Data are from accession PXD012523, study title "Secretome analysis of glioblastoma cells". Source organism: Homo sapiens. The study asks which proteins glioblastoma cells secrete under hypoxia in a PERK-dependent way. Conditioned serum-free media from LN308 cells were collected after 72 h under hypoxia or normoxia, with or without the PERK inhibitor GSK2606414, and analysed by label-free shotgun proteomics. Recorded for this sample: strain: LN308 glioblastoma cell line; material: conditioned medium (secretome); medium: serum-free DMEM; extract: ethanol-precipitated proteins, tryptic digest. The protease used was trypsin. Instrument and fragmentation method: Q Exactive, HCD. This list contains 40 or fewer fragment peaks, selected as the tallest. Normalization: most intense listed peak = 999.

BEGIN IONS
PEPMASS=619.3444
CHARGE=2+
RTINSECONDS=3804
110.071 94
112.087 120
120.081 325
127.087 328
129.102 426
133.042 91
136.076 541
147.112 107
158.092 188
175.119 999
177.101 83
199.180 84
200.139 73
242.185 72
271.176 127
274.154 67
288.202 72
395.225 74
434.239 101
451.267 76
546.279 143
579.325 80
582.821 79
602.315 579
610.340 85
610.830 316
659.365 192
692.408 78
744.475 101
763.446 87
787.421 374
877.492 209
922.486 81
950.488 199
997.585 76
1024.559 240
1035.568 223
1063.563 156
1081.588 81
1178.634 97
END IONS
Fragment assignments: 112.087 Imm-R-NH3; 120.081 Imm-F; 136.076 Imm-Y; 158.092 y(1)-NH3; 175.119 y(1); 271.176 y(2)-NH3; 288.202 y(2); 434.239 y(3)-NH3; 451.267 y(3); 546.279 b(4); 579.325 y(4); 610.340 prec-H2O 2+; 610.830 prec-NH3 2+; 659.365 b(5); 692.408 y(5); 763.446 y(6); 787.421 b(6); 877.492 y(7); 922.486 a(7); 950.488 b(7); 1024.559 y(8); 1035.568 a(8); 1063.563 b(8)
Suggested sequence: (cam)-RFNALQYLR (prob. 0.65)